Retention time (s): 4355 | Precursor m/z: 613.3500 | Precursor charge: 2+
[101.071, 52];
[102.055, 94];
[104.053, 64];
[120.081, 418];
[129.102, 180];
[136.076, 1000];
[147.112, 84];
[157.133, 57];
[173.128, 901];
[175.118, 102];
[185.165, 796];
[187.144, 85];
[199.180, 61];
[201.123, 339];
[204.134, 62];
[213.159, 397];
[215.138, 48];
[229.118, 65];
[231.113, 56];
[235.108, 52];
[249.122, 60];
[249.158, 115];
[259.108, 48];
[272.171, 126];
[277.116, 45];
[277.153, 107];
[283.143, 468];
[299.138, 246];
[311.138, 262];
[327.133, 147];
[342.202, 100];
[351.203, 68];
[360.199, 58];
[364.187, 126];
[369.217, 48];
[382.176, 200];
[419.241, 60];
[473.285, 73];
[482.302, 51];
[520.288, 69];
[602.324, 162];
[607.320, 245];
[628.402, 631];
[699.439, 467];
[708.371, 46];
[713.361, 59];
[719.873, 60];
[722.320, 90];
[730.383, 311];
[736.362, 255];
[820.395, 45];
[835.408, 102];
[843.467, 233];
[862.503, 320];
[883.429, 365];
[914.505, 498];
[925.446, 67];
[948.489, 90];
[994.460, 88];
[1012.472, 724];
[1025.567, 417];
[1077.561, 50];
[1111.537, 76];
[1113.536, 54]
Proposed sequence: SIYYAPGTLLK
Confidence: 90%
Elemental formula: C59H92N12O16 | Calculated mass: 1224.6754 Da | Error: +8.2 ppm | Matched intensity: 35% | Bond coverage: 5 of 10
Peak identities: y1-H2O at 129.102; imm. Y at 136.076; y1 at 147.112; a2 at 173.128; b2 at 201.123; b3 at 364.187; y6 at 628.402; y7 at 699.439; y8 at 862.503; b9-H2O at 948.489; y9 at 1025.567

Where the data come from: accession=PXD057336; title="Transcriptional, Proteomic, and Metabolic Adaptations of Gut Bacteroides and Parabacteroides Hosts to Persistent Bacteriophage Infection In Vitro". Peptides were produced with trypsin as the protease. Instrument: Orbitrap Exploris 480 (fragmentation by HCD).